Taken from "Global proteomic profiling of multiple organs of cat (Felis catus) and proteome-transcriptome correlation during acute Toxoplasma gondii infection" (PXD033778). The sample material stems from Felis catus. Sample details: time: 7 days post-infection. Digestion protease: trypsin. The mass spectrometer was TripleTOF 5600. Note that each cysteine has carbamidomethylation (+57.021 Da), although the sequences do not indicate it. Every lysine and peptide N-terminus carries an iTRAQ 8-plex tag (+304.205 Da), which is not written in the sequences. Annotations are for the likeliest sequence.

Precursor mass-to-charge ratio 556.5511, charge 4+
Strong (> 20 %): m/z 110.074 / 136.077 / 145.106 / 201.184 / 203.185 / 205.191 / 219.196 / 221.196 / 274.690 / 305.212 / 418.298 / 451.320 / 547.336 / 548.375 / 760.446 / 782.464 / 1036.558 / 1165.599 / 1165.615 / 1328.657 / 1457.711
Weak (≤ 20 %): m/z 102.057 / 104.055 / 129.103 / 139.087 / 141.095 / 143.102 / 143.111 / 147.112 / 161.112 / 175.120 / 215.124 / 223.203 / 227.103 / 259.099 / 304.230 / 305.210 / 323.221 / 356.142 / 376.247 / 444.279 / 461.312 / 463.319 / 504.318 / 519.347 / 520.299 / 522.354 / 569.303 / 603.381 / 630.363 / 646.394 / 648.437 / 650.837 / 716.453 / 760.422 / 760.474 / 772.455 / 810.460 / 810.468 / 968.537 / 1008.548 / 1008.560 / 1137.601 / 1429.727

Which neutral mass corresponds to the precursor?
Computed: 2222.175 Da. Method: (m/z − 1.00728) × 4.

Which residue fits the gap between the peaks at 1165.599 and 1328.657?
The spacing of 163.058 matches tyrosine (Y), whose residue mass is 163.063.

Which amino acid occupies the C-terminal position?
Lysine [K].

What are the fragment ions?
mz,ion
451.320,y1 +K
548.375,y2 +P
274.690,y2^2
461.312,b1 +R
810.460,b3 +WY
1036.558,b5 +PE
1165.599,b6 +E
1328.657,b7 +Y
1457.711,b8 +E
630.363,b2-NH3
782.464,a3
1008.560,a5
1137.601,a6
136.077,Imm-Y
305.212,cleaved tag

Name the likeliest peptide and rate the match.
1) RWYPEEYEFAPK (prob. 90%)

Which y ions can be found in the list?
y1 and y2.

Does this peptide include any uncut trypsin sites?
Missed sites: 1, after R1.